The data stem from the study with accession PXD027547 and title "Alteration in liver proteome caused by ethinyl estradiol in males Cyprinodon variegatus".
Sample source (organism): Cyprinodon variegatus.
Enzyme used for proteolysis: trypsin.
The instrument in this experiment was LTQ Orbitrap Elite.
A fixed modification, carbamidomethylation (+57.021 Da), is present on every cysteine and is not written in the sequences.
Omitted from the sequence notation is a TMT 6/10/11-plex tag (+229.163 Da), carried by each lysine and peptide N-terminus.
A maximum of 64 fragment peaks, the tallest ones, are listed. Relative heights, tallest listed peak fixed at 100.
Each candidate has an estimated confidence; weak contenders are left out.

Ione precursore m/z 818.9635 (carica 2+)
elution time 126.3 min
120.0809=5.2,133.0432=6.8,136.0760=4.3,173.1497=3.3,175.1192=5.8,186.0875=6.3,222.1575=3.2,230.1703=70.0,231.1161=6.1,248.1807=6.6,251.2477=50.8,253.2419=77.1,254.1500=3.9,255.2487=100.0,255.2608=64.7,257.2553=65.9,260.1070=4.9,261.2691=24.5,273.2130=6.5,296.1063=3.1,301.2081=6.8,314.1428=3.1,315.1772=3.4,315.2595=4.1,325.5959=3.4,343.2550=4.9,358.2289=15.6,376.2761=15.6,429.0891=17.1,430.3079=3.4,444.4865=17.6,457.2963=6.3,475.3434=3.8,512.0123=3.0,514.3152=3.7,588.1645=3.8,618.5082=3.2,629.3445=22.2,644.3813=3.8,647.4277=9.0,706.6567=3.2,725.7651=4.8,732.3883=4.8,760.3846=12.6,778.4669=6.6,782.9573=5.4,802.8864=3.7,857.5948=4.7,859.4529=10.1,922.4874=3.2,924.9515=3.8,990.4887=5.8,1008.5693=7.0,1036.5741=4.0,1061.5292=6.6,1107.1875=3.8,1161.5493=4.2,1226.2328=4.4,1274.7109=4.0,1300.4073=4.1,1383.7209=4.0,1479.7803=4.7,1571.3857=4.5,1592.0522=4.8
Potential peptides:
  AGVGDMVMATVK (99%)
PTMs: only the fixed ones; Theoretical neutral mass: 1635.9094 Da; Error: +1.9 ppm; Matched intensity: 27%; Cleavages seen: 11 of 11; From protein: Large ribosomal subunit protein uL14 (A0A3Q2FKB4); Location: 55-66; Precursor neutral mass: 1635.912 Da; Peptide ends: one end was not made by the enzyme; Stretches of unproven order: none
What each peak is:
120.0809=5.2 [?],133.0432=6.8 [?],136.0760=4.3 [?],173.1497=3.3 [?],175.1192=5.8 [?],186.0875=6.3 [?],222.1575=3.2 [?],230.1703=70.0 [whole tag],231.1161=6.1 [?],248.1807=6.6 [?],251.2477=50.8 [?],253.2419=77.1 [?],254.1500=3.9 [?],255.2487=100.0 [?],255.2608=64.7 [?],257.2553=65.9 [?],260.1070=4.9 [?],261.2691=24.5 [?],273.2130=6.5 [a1],296.1063=3.1 [?],301.2081=6.8 [b1],314.1428=3.1 [?],315.1772=3.4 [?],315.2595=4.1 [?],325.5959=3.4 [?],343.2550=4.9 [?],358.2289=15.6 [b2],376.2761=15.6 [y1],429.0891=17.1 [?],430.3079=3.4 [?],444.4865=17.6 [?],457.2963=6.3 [b3],475.3434=3.8 [y2],512.0123=3.0 [?],514.3152=3.7 [b4],588.1645=3.8 [?],618.5082=3.2 [?],629.3445=22.2 [b5],644.3813=3.8 [?],647.4277=9.0 [y4],706.6567=3.2 [?],725.7651=4.8 [?],732.3883=4.8 [a6],760.3846=12.6 [b6],778.4669=6.6 [y5],782.9573=5.4 [?],802.8864=3.7 [?],857.5948=4.7 [?],859.4529=10.1 [b7],922.4874=3.2 [?],924.9515=3.8 [?],990.4887=5.8 [b8],1008.5693=7.0 [y7],1036.5741=4.0 [?],1061.5292=6.6 [b9],1107.1875=3.8 [?],1161.5493=4.2 [?],1226.2328=4.4 [?],1274.7109=4.0 [?],1300.4073=4.1 [?],1383.7209=4.0 [?],1479.7803=4.7 [?],1571.3857=4.5 [?],1592.0522=4.8 [?]